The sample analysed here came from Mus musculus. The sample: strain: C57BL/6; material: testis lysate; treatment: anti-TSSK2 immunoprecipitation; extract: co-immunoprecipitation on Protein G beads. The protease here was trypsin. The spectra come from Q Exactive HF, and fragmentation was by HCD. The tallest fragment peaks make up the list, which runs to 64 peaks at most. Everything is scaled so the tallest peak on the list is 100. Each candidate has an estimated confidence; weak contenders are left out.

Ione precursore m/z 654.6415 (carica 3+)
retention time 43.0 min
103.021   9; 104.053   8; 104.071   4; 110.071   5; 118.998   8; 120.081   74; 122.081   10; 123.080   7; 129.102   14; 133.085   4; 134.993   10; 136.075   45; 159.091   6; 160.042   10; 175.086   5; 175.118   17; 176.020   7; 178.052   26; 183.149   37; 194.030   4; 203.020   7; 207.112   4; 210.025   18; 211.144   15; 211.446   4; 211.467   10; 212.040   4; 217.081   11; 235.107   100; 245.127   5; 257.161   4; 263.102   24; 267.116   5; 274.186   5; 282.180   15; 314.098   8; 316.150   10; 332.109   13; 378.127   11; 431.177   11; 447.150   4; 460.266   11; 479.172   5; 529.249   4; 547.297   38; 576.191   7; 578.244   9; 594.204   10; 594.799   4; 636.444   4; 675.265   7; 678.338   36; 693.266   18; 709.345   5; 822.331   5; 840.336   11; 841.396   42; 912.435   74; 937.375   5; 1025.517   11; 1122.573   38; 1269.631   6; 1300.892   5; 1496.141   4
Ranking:
1. DFDSEVFPIAYMSWVR (very high, 99%)
Chemical formula: C92H128N20O26S
Calculated monoisotopic mass: 1960.9029 Da
Precursor error: -0.1 ppm
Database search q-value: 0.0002
Residues whose order the peaks leave open: D1-F2, S4-E5
Peak annotations:
Imm-M 104.05
Imm-F 120.08
Imm-Y 136.08
Imm-W 159.09
y1 175.12
PI-CO internal 183.15
PI internal 211.14
SE internal 217.08
a2 235.11
FP internal 245.13
y2-NH3 257.16
b2 263.10
y2 274.19
PIA internal 282.18
DSE-H2O internal 314.10
SEV internal 316.15
DSE internal 332.11
b3 378.13
DSEV internal 431.18
b4-H2O 447.15
y3 460.27
FDSE internal 479.17
y4 547.30
b5-H2O 576.19
b5 594.20
b6-H2O 675.27
y5 678.34
b6 693.27
b7-H2O 822.33
b7 840.34
y6 841.40
y7 912.44
y8 1025.52
y9 1122.57
y10 1269.63